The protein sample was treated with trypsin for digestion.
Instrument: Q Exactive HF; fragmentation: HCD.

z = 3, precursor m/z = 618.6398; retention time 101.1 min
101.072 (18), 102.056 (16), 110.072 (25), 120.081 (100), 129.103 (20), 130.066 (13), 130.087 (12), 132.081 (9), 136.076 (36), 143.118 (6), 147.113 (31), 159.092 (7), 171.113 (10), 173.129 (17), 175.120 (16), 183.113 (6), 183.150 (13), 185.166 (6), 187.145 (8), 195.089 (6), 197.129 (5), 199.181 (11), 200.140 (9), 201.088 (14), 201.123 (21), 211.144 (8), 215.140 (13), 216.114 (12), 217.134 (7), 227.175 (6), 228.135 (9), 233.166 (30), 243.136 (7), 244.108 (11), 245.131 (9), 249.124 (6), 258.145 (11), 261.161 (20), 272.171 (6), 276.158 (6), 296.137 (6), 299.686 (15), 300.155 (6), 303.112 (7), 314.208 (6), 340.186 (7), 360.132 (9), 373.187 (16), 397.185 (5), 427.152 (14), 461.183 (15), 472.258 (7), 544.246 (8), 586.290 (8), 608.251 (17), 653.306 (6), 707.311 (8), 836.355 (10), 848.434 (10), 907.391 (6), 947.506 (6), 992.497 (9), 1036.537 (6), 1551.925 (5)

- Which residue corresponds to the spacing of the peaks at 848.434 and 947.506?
  Peak-to-peak difference 99.072; matches valine (V), residue mass 99.068.

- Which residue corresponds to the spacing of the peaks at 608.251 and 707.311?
  The spacing comes out at 99.060. That corresponds to valine (V), residue mass 99.068.

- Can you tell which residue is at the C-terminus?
  The residue is methionine (M).

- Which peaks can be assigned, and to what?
  120.08 -> immonium F, 233.17 -> a2, 110.07 -> immonium H, 261.16 -> b2, 101.07 -> immonium Q, 608.25 -> y5, 373.19 -> internal QPF, 102.06 -> immonium E, 461.18 -> y4, 848.43 -> b7, 836.36 -> y7, 360.13 -> y3, 707.31 -> y6, 303.11 -> y2, 472.26 -> internal PFQV, 300.16 -> internal VAE, 907.39 -> y8, 296.14 -> y3-CH4SO, 947.51 -> b8, 397.19 -> y4-CH4SO

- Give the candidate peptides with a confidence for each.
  {"FLSQPFQVAEVFTGHM[Oxidation]": "98%"}